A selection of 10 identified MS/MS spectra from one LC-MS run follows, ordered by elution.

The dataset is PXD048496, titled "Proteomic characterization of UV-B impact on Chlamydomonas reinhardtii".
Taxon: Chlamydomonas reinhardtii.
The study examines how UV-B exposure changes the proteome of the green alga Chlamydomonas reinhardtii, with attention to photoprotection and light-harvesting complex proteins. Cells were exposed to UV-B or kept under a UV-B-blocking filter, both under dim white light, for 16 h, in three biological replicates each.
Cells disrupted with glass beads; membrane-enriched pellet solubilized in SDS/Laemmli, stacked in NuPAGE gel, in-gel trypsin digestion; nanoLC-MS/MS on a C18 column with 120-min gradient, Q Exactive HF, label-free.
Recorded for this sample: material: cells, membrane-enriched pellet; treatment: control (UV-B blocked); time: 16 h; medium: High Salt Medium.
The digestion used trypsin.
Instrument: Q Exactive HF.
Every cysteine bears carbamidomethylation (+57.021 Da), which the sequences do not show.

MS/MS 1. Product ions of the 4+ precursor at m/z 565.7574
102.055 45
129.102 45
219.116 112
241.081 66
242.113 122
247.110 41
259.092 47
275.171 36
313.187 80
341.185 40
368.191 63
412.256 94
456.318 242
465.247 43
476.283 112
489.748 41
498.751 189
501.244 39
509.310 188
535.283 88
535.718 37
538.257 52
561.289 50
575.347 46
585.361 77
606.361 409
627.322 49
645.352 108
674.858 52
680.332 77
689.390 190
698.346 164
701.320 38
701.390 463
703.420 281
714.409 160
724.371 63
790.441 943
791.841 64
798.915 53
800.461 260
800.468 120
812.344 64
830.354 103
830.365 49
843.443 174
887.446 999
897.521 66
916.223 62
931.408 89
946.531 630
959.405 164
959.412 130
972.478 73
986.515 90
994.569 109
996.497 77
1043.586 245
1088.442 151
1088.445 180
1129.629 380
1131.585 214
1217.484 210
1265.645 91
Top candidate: RKADDDEEEEAEEEEPVIK
Probability: 0.90
Bonds covered: 10 of 18
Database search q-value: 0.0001
Order not fixed by the main ion series: R1-D6, P16-K19
Ions assigned:
102.055 45 imm E
129.102 45 y1-H2O+
219.116 112 ?
241.081 66 ?
242.113 122 ?
247.110 41 ?
259.092 47 ?
275.171 36 ?
313.187 80 ?
341.185 40 ?
368.191 63 ?
412.256 94 ?
456.318 242 y4+
465.247 43 ?
476.283 112 ?
489.748 41 ?
498.751 189 ?
501.244 39 ?
509.310 188 ?
535.283 88 ?
535.718 37 b9-H2O++
538.257 52 ?
561.289 50 ?
575.347 46 ?
585.361 77 y5+
606.361 409 ?
627.322 49 ?
645.352 108 ?
674.858 52 ?
680.332 77 ?
689.390 190 ?
698.346 164 ?
701.320 38 b6+
701.390 463 ?
703.420 281 ?
714.409 160 y6+
724.371 63 ?
790.441 943 ?
791.841 64 ?
798.915 53 ?
800.461 260 ?
800.468 120 ?
812.344 64 b7-H2O+
830.354 103 ?
830.365 49 b7+
843.443 174 y7+
887.446 999 ?
897.521 66 ?
916.223 62 ?
931.408 89 a8+
946.531 630 ?
959.405 164 b8+
959.412 130 ?
972.478 73 y8+
986.515 90 ?
994.569 109 ?
996.497 77 ?
1043.586 245 ?
1088.442 151 ?
1088.445 180 b9+
1129.629 380 ?
1131.585 214 ?
1217.484 210 b10+
1265.645 91 ?

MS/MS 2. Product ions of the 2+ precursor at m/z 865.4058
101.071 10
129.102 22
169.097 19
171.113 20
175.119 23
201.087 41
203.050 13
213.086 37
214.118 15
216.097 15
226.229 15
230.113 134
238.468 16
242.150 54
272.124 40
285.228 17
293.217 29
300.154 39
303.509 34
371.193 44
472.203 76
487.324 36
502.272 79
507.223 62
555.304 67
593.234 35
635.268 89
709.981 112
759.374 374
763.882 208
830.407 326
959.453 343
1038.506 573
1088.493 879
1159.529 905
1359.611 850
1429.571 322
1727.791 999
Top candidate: AVAEAEAEEAGAEAQAGR
Probability: 0.99
Bonds covered: 10 of 17
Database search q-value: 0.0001
Order not fixed by the main ion series: A1-V2, A5-E6, G11-E13, A14-G17
Ions assigned:
101.071 10 imm Q
129.102 22 ?
169.097 19 ?
171.113 20 b2+
175.119 23 y1+
201.087 41 int AE
203.050 13 ?
213.086 37 ?
214.118 15 ?
216.097 15 ?
226.229 15 ?
230.113 134 ?
238.468 16 ?
242.150 54 b3+
272.124 40 int AEA
285.228 17 ?
293.217 29 ?
300.154 39 int VAE
303.509 34 ?
371.193 44 b4+
472.203 76 ?
487.324 36 ?
502.272 79 y5+
507.223 62 ?
555.304 67 ?
593.234 35 ?
635.268 89 ?
709.981 112 ?
759.374 374 y8+
763.882 208 ?
830.407 326 y9+
959.453 343 y10+
1038.506 573 ?
1088.493 879 y11+
1159.529 905 y12+
1359.611 850 y14+
1429.571 322 ?
1727.791 999 ?

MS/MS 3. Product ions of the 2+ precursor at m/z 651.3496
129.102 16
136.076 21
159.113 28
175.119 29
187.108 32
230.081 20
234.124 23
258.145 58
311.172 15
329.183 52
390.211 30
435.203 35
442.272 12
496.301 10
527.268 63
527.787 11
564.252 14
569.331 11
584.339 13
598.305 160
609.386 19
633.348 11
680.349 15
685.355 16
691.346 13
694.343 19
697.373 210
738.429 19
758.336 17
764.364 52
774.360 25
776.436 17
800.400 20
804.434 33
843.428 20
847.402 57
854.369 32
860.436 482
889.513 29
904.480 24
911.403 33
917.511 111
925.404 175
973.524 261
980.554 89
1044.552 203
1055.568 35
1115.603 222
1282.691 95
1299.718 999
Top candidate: SVAALYVAHSAGR
Probability: 0.99
Bonds covered: 9 of 12
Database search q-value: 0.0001
Order not fixed by the main ion series: S1-V2, S10-G12
Ions assigned:
129.102 16 ?
136.076 21 imm Y
159.113 28 a2+
175.119 29 y1+
187.108 32 b2+
230.081 20 ?
234.124 23 ?
258.145 58 b3+
311.172 15 b4-H2O+
329.183 52 b4+
390.211 30 y4+
435.203 35 ?
442.272 12 b5+
496.301 10 ?
527.268 63 y5+
527.787 11 ?
564.252 14 ?
569.331 11 ?
584.339 13 ?
598.305 160 y6+
609.386 19 ?
633.348 11 ?
680.349 15 y7-NH3+
685.355 16 ?
691.346 13 ?
694.343 19 ?
697.373 210 y7+
738.429 19 ?
758.336 17 ?
764.364 52 ?
774.360 25 ?
776.436 17 ?
800.400 20 ?
804.434 33 ?
843.428 20 ?
847.402 57 ?
854.369 32 ?
860.436 482 y8+
889.513 29 ?
904.480 24 ?
911.403 33 ?
917.511 111 ?
925.404 175 ?
973.524 261 y9+
980.554 89 ?
1044.552 203 y10+
1055.568 35 ?
1115.603 222 y11+
1282.691 95 ?
1299.718 999 ?
Likely also present: YRELELIHAR (2+), giving y4+ (496.301), y5+ (609.386), b5+ (691.346), y6+ (738.429), b7+ (917.511), y8+ (980.554)

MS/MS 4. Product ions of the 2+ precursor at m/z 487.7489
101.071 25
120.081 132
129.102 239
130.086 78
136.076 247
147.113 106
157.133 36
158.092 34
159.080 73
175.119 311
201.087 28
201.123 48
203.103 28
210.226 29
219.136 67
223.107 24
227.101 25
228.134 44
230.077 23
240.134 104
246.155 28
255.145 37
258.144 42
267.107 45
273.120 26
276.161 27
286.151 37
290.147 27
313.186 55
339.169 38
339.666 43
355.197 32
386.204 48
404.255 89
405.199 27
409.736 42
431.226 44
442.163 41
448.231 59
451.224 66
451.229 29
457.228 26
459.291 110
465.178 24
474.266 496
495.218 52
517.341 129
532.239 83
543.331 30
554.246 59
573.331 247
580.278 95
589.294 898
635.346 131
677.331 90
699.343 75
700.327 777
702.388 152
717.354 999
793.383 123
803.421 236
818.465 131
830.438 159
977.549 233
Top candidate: GSLQDALDR
Probability: 0.95
Bonds covered: 6 of 8
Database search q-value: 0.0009
Order not fixed by the main ion series: G1-S2, A6-L7
Ions assigned:
101.071 25 imm Q
120.081 132 ?
129.102 239 ?
130.086 78 ?
136.076 247 ?
147.113 106 ?
157.133 36 ?
158.092 34 y1-NH3+
159.080 73 ?
175.119 311 y1+
201.087 28 ?
201.123 48 int SL
203.103 28 ?
210.226 29 ?
219.136 67 ?
223.107 24 ?
227.101 25 ?
228.134 44 ?
230.077 23 ?
240.134 104 b3-H2O+
246.155 28 ?
255.145 37 ?
258.144 42 b3+
267.107 45 ?
273.120 26 y2-NH3+
276.161 27 ?
286.151 37 ?
290.147 27 y2+
313.186 55 ?
339.169 38 ?
339.666 43 ?
355.197 32 ?
386.204 48 b4+
404.255 89 ?
405.199 27 ?
409.736 42 ?
431.226 44 ?
442.163 41 ?
448.231 59 ?
451.224 66 ?
451.229 29 ?
457.228 26 ?
459.291 110 ?
465.178 24 ?
474.266 496 y4+
495.218 52 ?
517.341 129 ?
532.239 83 ?
543.331 30 ?
554.246 59 ?
573.331 247 ?
580.278 95 ?
589.294 898 y5+
635.346 131 ?
677.331 90 ?
699.343 75 y6-H2O+
700.327 777 y6-NH3+
702.388 152 ?
717.354 999 y6+
793.383 123 ?
803.421 236 ?
818.465 131 ?
830.438 159 y7+
977.549 233 ?

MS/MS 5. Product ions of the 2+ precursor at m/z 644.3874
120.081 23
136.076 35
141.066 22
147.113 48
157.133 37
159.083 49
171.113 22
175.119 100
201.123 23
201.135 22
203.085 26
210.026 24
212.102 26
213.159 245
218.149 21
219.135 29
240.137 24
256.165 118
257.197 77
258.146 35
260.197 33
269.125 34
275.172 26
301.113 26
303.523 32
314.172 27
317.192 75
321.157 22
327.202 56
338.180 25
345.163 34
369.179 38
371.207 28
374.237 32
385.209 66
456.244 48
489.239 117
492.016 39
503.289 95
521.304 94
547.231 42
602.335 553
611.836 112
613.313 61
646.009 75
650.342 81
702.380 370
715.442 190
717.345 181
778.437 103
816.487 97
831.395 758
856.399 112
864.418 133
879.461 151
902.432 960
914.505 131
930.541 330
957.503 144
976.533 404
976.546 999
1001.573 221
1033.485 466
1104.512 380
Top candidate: VLVPTKEFVQK
Probability: 0.99
Bonds covered: 8 of 10
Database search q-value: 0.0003
Order not fixed by the main ion series: V1-L2, P4-T5
Ions assigned:
120.081 23 imm F
136.076 35 ?
141.066 22 ?
147.113 48 y1+
157.133 37 ?
159.083 49 ?
171.113 22 ?
175.119 100 ?
201.123 23 ?
201.135 22 ?
203.085 26 ?
210.026 24 ?
212.102 26 ?
213.159 245 b2+
218.149 21 ?
219.135 29 ?
240.137 24 ?
256.165 118 ?
257.197 77 ?
258.146 35 y2-NH3+
260.197 33 ?
269.125 34 ?
275.172 26 y2+
301.113 26 ?
303.523 32 ?
314.172 27 ?
317.192 75 ?
321.157 22 ?
327.202 56 ?
338.180 25 ?
345.163 34 ?
369.179 38 ?
371.207 28 ?
374.237 32 y3+
385.209 66 ?
456.244 48 ?
489.239 117 ?
492.016 39 ?
503.289 95 ?
521.304 94 y4+
547.231 42 ?
602.335 553 ?
611.836 112 ?
613.313 61 ?
646.009 75 ?
650.342 81 y5+
702.380 370 ?
715.442 190 ?
717.345 181 ?
778.437 103 y6+
816.487 97 ?
831.395 758 ?
856.399 112 ?
864.418 133 ?
879.461 151 ?
902.432 960 ?
914.505 131 ?
930.541 330 ?
957.503 144 ?
976.533 404 ?
976.546 999 y8+
1001.573 221 ?
1033.485 466 ?
1104.512 380 ?
Likely also present: LAAMANDIGDAAR (2+), giving y1+ (175.119), b3+ (256.165), y3+ (317.192), y5+ (489.239), y7+ (717.345), y8+ (831.395), y9+ (902.432), y11+ (1104.512)

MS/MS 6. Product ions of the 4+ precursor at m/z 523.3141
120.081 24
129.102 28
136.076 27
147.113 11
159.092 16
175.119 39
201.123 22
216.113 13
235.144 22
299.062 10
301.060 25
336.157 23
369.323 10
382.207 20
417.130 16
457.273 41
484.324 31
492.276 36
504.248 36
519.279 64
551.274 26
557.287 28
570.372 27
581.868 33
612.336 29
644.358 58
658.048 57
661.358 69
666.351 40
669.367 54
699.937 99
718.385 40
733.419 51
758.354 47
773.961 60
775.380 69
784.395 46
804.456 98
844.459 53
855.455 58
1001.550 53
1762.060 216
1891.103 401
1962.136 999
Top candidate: KAEAQFPRPAAGLLRPIVR
Probability: 0.90
Bonds covered: 6 of 18
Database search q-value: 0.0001
Order not fixed by the main ion series: A4-L13, L14-R15, P16-V18
Ions assigned:
120.081 24 imm F
129.102 28 ?
136.076 27 ?
147.113 11 ?
159.092 16 ?
175.119 39 y1+
201.123 22 ?
216.113 13 ?
235.144 22 ?
299.062 10 ?
301.060 25 ?
336.157 23 ?
369.323 10 ?
382.207 20 b4-H2O+
417.130 16 ?
457.273 41 ?
484.324 31 y4+
492.276 36 ?
504.248 36 ?
519.279 64 ?
551.274 26 ?
557.287 28 ?
570.372 27 ?
581.868 33 ?
612.336 29 ?
644.358 58 ?
658.048 57 ?
661.358 69 ?
666.351 40 ?
669.367 54 b13++
699.937 99 y13-NH3++
718.385 40 ?
733.419 51 ?
758.354 47 ?
773.961 60 ?
775.380 69 ?
784.395 46 ?
804.456 98 ?
844.459 53 ?
855.455 58 ?
1001.550 53 ?
1762.060 216 y16+
1891.103 401 y17+
1962.136 999 y18+

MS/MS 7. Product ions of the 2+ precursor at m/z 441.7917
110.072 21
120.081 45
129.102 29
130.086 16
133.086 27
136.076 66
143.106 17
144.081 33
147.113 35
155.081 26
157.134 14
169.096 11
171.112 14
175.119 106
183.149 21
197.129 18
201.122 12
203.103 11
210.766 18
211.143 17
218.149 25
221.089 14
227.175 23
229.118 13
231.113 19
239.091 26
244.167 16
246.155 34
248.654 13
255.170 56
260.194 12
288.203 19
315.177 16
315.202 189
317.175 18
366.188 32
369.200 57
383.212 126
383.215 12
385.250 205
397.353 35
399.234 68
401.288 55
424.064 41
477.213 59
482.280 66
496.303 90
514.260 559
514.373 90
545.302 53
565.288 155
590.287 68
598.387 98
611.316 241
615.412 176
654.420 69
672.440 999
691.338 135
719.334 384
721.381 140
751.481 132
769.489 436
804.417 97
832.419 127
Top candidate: LPGTLLLR
Probability: 0.99
Bonds covered: 7 of 7
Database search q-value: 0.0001
Order not fixed by the main ion series: none
Ions assigned:
110.072 21 ?
120.081 45 ?
129.102 29 ?
130.086 16 ?
133.086 27 ?
136.076 66 ?
143.106 17 ?
144.081 33 ?
147.113 35 ?
155.081 26 int PG
157.134 14 ?
169.096 11 ?
171.112 14 ?
175.119 106 y1+
183.149 21 a2+
197.129 18 ?
201.122 12 ?
203.103 11 ?
210.766 18 ?
211.143 17 b2+
218.149 25 ?
221.089 14 ?
227.175 23 int LL
229.118 13 ?
231.113 19 ?
239.091 26 ?
244.167 16 ?
246.155 34 ?
248.654 13 ?
255.170 56 ?
260.194 12 ?
288.203 19 y2+
315.177 16 ?
315.202 189 ?
317.175 18 ?
366.188 32 ?
369.200 57 ?
383.212 126 ?
383.215 12 ?
385.250 205 y7++
397.353 35 ?
399.234 68 ?
401.288 55 y3+
424.064 41 ?
477.213 59 ?
482.280 66 ?
496.303 90 ?
514.260 559 ?
514.373 90 y4+
545.302 53 ?
565.288 155 ?
590.287 68 ?
598.387 98 y5-NH3+
611.316 241 ?
615.412 176 y5+
654.420 69 y6-H2O+
672.440 999 y6+
691.338 135 ?
719.334 384 ?
721.381 140 ?
751.481 132 y7-H2O+
769.489 436 y7+
804.417 97 ?
832.419 127 ?
Likely also present: RIEDPIGLLPAK (3+), giving y1+ (147.113), y2+ (218.149), y3+ (315.202), b3+ (399.234), b4+ (514.260), b5+ (611.316)

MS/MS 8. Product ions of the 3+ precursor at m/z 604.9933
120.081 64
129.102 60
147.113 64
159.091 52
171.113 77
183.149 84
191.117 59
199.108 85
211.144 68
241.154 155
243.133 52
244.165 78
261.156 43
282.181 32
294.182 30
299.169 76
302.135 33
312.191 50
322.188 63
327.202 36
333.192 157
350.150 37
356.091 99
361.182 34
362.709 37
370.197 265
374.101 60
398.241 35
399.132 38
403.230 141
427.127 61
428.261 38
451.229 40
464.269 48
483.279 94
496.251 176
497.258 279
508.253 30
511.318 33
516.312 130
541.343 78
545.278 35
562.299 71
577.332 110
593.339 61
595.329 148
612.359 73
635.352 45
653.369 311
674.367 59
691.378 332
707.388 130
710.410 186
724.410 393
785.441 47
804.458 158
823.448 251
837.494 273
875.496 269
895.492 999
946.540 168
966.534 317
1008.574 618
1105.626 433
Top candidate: AQQPVTVHDLYGFPIK
Probability: 0.90
Bonds covered: 4 of 15
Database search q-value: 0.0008
Order not fixed by the main ion series: A1-V7, H8-D9, Y11-I15
Ions assigned:
120.081 64 imm F
129.102 60 y1-H2O+
147.113 64 y1+
159.091 52 ?
171.113 77 ?
183.149 84 ?
191.117 59 ?
199.108 85 ?
211.144 68 ?
241.154 155 ?
243.133 52 ?
244.165 78 ?
261.156 43 ?
282.181 32 ?
294.182 30 ?
299.169 76 ?
302.135 33 ?
312.191 50 ?
322.188 63 ?
327.202 36 ?
333.192 157 ?
350.150 37 ?
356.091 99 ?
361.182 34 ?
362.709 37 y6++
370.197 265 ?
374.101 60 ?
398.241 35 ?
399.132 38 ?
403.230 141 ?
427.127 61 ?
428.261 38 ?
451.229 40 ?
464.269 48 ?
483.279 94 ?
496.251 176 ?
497.258 279 ?
508.253 30 ?
511.318 33 ?
516.312 130 ?
541.343 78 ?
545.278 35 b10++
562.299 71 ?
577.332 110 ?
593.339 61 ?
595.329 148 ?
612.359 73 ?
635.352 45 ?
653.369 311 ?
674.367 59 ?
691.378 332 ?
707.388 130 y6-NH3+
710.410 186 ?
724.410 393 b7+
785.441 47 ?
804.458 158 ?
823.448 251 ?
837.494 273 y7+
875.496 269 ?
895.492 999 ?
946.540 168 ?
966.534 317 ?
1008.574 618 ?
1105.626 433 ?

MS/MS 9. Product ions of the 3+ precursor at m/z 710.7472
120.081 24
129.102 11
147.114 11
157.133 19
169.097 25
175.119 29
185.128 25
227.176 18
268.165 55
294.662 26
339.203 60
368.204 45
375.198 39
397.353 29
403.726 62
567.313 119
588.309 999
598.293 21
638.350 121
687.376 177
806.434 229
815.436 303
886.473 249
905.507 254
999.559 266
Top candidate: LLPAVAIDAPAVLAQVPSTQR
Probability: 0.90
Bonds covered: 7 of 20
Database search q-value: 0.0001
Order not fixed by the main ion series: P3-V12, P17-Q20
Ions assigned:
120.081 24 ?
129.102 11 ?
147.114 11 ?
157.133 19 int AI-CO
169.097 25 int PA
175.119 29 y1+
185.128 25 int AI
227.176 18 b2+
268.165 55 int PAV
294.662 26 y5++
339.203 60 int PAVA
368.204 45 ?
375.198 39 ?
397.353 29 ?
403.726 62 ?
567.313 119 int PAVAID
588.309 999 y5+
598.293 21 ?
638.350 121 ?
687.376 177 y6+
806.434 229 ?
815.436 303 y7+
886.473 249 y8+
905.507 254 ?
999.559 266 y9+

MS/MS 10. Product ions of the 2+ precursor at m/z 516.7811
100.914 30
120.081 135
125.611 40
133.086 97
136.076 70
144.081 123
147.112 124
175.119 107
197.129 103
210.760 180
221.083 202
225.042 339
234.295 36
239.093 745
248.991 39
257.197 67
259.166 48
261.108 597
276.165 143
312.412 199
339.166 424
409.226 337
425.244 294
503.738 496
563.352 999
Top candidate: [-17.0265]-QLNMGVFLK
Probability: 0.85
Runners-up: anything else [0.15]
Bonds covered: 3 of 8
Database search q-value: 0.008
Order not fixed by the main ion series: Q1-N3, G5-L8
Ions assigned:
100.914 30 ?
120.081 135 imm F
125.611 40 ?
133.086 97 ?
136.076 70 ?
144.081 123 ?
147.112 124 y1+
175.119 107 ?
197.129 103 a2+
210.760 180 ?
221.083 202 ?
225.042 339 ?
234.295 36 ?
239.093 745 ?
248.991 39 ?
257.197 67 ?
259.166 48 ?
261.108 597 ?
276.165 143 ?
312.412 199 ?
339.166 424 b3+
409.226 337 ?
425.244 294 ?
503.738 496 ?
563.352 999 y5+